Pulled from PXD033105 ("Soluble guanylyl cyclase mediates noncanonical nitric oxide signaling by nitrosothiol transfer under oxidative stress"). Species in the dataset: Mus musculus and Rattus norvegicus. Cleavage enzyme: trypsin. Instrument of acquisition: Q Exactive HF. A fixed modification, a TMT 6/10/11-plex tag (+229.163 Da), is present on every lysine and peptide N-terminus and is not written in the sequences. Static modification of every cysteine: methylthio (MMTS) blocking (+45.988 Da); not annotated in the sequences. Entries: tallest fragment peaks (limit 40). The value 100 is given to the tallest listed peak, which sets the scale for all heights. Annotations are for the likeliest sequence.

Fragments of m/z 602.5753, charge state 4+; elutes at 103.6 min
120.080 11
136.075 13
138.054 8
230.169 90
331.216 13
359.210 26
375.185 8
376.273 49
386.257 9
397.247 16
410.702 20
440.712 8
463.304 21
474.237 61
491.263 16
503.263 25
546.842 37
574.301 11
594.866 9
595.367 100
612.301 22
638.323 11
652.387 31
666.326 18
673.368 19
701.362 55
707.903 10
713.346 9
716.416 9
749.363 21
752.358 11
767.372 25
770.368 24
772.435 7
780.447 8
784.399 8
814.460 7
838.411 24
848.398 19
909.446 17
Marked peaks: 376.27 -> y1 +K | 546.84 -> y5^2 | 595.37 -> y6^2 +P | 397.25 -> y6^3 | 652.39 -> y7^2 +N | 716.42 -> y8^2 +Q | 780.45 -> y9^2 +Q | 359.21 -> b1 +E | 474.24 -> b2 +D | 701.36 -> b4 +QV | 848.40 -> b5 +M[+15.9949] | 707.90 -> y8-NH3^2 | 784.40 -> b5-CH4SO | 331.22 -> a1 | 574.30 -> a3 | 673.37 -> a4 | 814.46 -> int. PPKFD | 120.08 -> immonium F | 230.17 -> intact tag
Peptide call: EDQVM[+15.9949]QQNPPKFDK
Reliability: very high
Mods: oxidation on M5 | Molecular formula: C97[13C]12H174N23[15N]3O32S | Explained intensity: 64% | Bonds covered: 9 of 13 | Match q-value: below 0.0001 | Order not shown by the fragments: Q3-V4, P10-D13